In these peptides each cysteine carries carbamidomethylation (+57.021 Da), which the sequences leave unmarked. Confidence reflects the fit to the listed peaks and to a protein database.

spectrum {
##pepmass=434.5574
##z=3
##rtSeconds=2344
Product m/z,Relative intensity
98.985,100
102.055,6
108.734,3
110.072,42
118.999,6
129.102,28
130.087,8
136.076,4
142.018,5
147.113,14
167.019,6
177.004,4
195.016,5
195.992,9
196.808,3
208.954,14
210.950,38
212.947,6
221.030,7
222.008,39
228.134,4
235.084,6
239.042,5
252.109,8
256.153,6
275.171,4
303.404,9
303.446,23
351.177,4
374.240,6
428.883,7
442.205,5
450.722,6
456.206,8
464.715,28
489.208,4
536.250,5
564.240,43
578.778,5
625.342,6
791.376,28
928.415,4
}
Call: RYDEINHVQK
Assignment confidence: high, 99%
Precursor mass error: -1.6 ppm
Source protein: Histone acetyltransferase (Dvir\GJ16786, B4M8C2)
Neutral mass: 1300.650 Da
Interpreted peaks:
m/z 564.240: b4
m/z 110.072: H immonium
m/z 129.102: y1-18
m/z 464.715: b7(2+)
m/z 147.113: y1
m/z 130.087: y1-17
m/z 456.206: b7-17(2+)
m/z 428.883: prec-17(3+)
m/z 374.240: y3
m/z 102.055: E immonium
m/z 256.153: y4(2+)
m/z 625.342: y5
m/z 136.076: Y immonium
m/z 351.177: int. NHV
m/z 275.171: y2

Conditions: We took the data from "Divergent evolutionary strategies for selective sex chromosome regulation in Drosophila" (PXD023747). The material is from Drosophila virilis. Sample conditions: treatment: FLAG pull-down of MSL2vir-FLAG; extract: anti-FLAG affinity purification, on-bead tryptic digest. Peptides were produced with trypsin as the protease. The measurements used Q Exactive HF as the mass spectrometer and HCD for fragmentation.